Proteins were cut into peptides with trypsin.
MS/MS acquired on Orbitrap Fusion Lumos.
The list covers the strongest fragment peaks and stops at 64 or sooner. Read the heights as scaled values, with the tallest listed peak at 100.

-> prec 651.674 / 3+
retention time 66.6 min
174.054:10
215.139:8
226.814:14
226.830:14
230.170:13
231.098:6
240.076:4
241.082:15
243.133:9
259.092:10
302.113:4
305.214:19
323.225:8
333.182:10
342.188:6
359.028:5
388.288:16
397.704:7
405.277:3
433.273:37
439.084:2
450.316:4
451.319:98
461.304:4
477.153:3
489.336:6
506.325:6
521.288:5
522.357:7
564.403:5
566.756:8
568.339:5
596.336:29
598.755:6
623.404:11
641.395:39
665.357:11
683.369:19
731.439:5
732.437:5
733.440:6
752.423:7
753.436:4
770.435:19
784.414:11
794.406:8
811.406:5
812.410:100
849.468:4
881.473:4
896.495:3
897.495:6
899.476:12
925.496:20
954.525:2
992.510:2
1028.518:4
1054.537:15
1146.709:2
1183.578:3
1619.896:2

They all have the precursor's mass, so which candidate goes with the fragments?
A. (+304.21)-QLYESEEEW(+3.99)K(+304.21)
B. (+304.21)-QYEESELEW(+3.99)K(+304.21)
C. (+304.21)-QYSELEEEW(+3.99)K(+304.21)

(+304.21)-QYSELEEEW(+3.99)K(+304.21), candidate C.

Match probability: 0.90
Fragment annotation:
812.410	b4+
451.319	y1+
641.395	y2+
433.273	b1+
596.336	b2+
925.496	b5+
305.214	intact tag
770.435	y3+
683.369	b3+
241.082	int EE-H2O
1054.537	b6+
899.476	y4+
784.414	a4+
665.357	b3-H2O+
259.092	int EE
243.133	int EL
794.406	b4-H2O+
215.139	int EL-CO
752.423	y3-H2O+
897.495	a5+
231.098	int EE-CO
568.339	a2+
881.473	y4-H2O+
1028.518	y5+
1183.578	b7+
405.277	a1+